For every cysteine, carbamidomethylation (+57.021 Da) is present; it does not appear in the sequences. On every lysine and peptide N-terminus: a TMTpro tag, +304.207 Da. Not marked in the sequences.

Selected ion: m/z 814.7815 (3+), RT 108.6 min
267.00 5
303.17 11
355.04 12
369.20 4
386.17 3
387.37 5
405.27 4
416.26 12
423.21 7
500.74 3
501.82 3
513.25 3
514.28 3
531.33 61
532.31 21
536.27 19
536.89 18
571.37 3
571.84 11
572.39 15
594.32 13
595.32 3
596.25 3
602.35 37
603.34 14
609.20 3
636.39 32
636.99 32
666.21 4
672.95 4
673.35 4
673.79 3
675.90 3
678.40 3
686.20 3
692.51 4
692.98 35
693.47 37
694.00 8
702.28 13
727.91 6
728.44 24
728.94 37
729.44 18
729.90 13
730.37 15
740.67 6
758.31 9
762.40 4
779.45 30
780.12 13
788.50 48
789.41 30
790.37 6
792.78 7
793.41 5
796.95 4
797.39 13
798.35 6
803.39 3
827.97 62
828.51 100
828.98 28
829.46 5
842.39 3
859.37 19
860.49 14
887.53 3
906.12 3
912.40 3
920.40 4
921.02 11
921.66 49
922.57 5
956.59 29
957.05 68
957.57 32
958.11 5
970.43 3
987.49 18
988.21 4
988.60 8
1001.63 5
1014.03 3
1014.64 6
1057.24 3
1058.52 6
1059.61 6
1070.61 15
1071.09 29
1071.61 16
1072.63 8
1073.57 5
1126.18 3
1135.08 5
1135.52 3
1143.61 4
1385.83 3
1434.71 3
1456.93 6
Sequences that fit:
1. STTPPVLAAELAQAWADIQR (0.99)
Modifications: only the fixed ones
Theoretical neutral mass: 2441.3239 Da
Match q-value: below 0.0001
Observed mass: 2441.323 Da
Assigned peaks:
y15++ or b14++: 827.97
y4: 531.33
b5 or y6: 788.50
y5: 602.35
b11++: 692.98
b10++: 636.39
b16++: 956.59
b12++: 728.44
y4 iso1: 532.31
y7: 859.37
y8: 987.49
b8: 1071.61
b18++: 1070.61
y5 iso1: 603.34
b3: 594.32
y3: 416.26
y2: 303.17
b9++: 571.84
b15++: 921.02
b8 iso1: 1072.63
y9: 1058.52
b17++: 1014.03
b3 iso1: 595.32
y4-NH3: 514.28
b6: 887.53

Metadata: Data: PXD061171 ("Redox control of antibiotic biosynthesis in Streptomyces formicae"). In terms of species, the sample is from Streptomyces formicae. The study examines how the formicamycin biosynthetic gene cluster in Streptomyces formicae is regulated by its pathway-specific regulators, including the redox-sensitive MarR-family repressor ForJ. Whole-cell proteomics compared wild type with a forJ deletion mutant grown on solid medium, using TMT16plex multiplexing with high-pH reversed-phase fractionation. Recorded for this sample: material: whole-cell biomass; medium: SFM agar; time: 5 days growth. Digested with trypsin. Acquired on Orbitrap Eclipse with CID. Fragment masses are of low resolution, good to about 0.5 m/z.